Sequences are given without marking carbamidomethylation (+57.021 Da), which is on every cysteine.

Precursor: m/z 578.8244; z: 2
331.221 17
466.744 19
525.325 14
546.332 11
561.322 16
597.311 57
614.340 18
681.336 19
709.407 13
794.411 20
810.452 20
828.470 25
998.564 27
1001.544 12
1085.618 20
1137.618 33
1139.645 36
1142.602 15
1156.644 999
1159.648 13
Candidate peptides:
* SAGITLPADRR	90%
Chemical formula: C48H85N17O16 | Mass error: -1.5 ppm | Intensity explained: 84% | Backbone bonds with an ion: 4 of 10 | Species: Homo sapiens | Residues the ladder does not order: S1-A2, G3-I4, T5-L6, P7-D9
Matched peaks:
331.221 17 [y2]
466.744 19 [?]
525.325 14 [?]
546.332 11 [?]
561.322 16 [?]
597.311 57 [y5-NH3]
614.340 18 [y5]
681.336 19 [?]
709.407 13 [y6-H2O]
794.411 20 [?]
810.452 20 [y7-H2O]
828.470 25 [y7]
998.564 27 [y9]
1001.544 12 [?]
1085.618 20 [?]
1137.618 33 [?]
1139.645 36 [?]
1142.602 15 [?]
1156.644 999 [parent]
1159.648 13 [?]

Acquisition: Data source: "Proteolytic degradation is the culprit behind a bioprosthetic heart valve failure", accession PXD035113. The sample is from Homo sapiens. The sample was digested using trypsin. The instrument used was maXis.